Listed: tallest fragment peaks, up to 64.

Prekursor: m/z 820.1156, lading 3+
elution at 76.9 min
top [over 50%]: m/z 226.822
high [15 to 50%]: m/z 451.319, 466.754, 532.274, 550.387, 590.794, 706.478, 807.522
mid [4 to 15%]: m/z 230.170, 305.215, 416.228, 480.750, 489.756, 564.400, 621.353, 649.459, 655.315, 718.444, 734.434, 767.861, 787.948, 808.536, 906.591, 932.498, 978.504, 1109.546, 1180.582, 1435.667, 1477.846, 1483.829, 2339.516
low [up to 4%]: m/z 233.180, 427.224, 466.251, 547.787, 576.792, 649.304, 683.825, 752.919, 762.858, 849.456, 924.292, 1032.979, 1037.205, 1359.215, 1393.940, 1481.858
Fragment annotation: 451.319 y1 | 550.387 y2 | 706.478 y4 | 807.522 y5 | 978.504 b6 | 1180.582 b8 | 1109.546 b7 | 906.591 y6 | 621.353 b3 | 734.434 b4 | 1435.667 b11-H2O | 649.459 y3 | 305.215 whole tag | 849.456 b5
Top candidate: [+304.2071]-SQTLDT[+27.9949]MAEGSVVTGVVK[+304.2071] (confidence 90%)
Mods: a TMTpro tag on the N-terminus, formylation on T6 and a TMTpro tag on K18
Calculated mass: 2457.3282 Da
Protein: Small ribosomal subunit protein bS1 (rpsA, Q6MP05)
Protein positions: 216-233
Species: Bdellovibrio bacteriovorus
Measured neutral mass: 2457.325 Da

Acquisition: Protein digestion was performed with trypsin. The mass spectrometer used for acquisition was Orbitrap Fusion Lumos.